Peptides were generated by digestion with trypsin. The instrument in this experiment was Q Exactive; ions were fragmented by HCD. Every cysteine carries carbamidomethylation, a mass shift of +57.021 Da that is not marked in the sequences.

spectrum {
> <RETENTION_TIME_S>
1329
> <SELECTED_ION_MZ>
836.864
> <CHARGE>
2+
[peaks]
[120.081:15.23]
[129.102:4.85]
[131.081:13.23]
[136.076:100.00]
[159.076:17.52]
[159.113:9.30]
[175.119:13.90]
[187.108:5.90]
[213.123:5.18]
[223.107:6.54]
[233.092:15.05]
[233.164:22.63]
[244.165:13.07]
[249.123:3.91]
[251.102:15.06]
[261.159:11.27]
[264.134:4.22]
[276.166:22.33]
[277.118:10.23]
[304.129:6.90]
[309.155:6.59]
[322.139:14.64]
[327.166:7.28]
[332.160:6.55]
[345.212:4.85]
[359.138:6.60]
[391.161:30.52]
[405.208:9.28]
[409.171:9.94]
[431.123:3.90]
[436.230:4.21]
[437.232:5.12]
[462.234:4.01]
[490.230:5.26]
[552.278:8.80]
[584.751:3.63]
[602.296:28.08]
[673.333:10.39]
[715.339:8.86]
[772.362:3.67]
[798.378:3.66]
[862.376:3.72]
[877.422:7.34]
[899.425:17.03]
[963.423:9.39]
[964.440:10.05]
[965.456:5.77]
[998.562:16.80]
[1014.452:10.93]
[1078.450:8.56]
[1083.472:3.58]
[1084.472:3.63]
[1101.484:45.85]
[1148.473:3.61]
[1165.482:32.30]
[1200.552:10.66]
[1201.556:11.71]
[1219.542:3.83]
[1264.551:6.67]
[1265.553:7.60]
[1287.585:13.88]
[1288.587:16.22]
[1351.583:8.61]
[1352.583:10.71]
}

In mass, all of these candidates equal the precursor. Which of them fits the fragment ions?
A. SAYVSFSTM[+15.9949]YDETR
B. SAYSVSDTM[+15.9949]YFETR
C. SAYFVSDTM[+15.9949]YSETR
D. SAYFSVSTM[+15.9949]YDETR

The answer is SAYSVSDTM[+15.9949]YFETR, option B. Matched b and y ion counts: 7 for A, 14 for B, 6 for C and 6 for D.

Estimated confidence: 0.99
Fragment matches: 120.08 = imm F | 131.08 = a2 | 136.08 = imm Y | 159.08 = b2 | 159.11 = SV-CO internal | 175.12 = y1 | 187.11 = SV internal | 223.11 = YS-CO internal | 233.09 = YS-H2O internal | 249.12 = FE-CO internal | 251.10 = YS internal | 276.17 = y2 | 277.12 = FE internal | 304.13 = b3-H2O | 322.14 = b3 | 391.16 = b4-H2O | 405.21 = y3 | 409.17 = b4 | 490.23 = b5-H2O | 552.28 = y4 | 715.34 = y5 | 798.38 = y6-CH4SO | 862.38 = y6 | 899.43 = y7-CH4SO | 963.42 = y7 | 1014.45 = y8-CH4SO | 1078.45 = y8 | 1101.48 = y9-CH4SO | 1165.48 = y9 | 1200.55 = y10-CH4SO | 1201.56 = y10-CH4SO 13C | 1264.55 = y10 | 1265.55 = y10 13C | 1287.59 = y11-CH4SO | 1288.59 = y11-CH4SO 13C | 1351.58 = y11 | 1352.58 = y11 13C